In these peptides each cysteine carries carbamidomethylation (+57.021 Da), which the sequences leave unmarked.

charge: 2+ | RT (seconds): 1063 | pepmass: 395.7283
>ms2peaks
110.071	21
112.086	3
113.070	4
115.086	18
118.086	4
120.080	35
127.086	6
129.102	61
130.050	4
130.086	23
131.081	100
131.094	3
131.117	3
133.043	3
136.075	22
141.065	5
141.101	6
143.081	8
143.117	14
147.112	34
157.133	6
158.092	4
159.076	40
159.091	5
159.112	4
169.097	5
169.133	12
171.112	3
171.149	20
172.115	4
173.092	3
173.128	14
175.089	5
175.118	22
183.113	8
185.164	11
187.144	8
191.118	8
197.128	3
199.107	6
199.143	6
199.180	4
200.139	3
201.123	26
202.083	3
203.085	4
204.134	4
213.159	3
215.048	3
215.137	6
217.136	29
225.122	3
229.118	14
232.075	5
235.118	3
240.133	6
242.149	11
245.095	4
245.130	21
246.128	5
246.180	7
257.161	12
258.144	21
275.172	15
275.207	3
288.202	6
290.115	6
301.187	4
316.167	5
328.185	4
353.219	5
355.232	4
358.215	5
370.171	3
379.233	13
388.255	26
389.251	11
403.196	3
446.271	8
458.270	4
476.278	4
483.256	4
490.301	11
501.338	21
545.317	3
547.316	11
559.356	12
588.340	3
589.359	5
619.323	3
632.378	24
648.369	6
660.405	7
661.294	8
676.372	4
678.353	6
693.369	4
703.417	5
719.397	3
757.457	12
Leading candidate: SAMILQK (prob. 0.99)
Modified residues: none; Formula: C34H63N9O10S; Monoisotopic mass: 789.4419 Da; Precursor mass error: +0.2 ppm; Cleavages seen: 6 of 6; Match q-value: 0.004; Neutral mass: 789.442 Da; Order not fixed by the main ion series: none
Explained peaks: a2 (131.081), y1-H2O (129.102), b2 (159.076), y1 (147.112), y3 (388.255), y5 (632.378), y1-NH3 (130.086), y2-NH3 (258.144), y4 (501.338), y2 (275.172), y2-H2O (257.161), b3 (290.115), b2-H2O (141.065), internal-AMI (316.167), internal-MIL (358.215), y6 (703.417), internal-ILQ (355.232), b4 (403.196)

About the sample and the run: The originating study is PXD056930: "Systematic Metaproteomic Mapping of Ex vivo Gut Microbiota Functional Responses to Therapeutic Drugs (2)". Conditions of this sample: organism: human gut metagenome; material: feces (ex vivo cultured gut microbiota). Peptides were produced with trypsin as the protease. Note that the data were acquired on Orbitrap Exploris 480 with HCD fragmentation.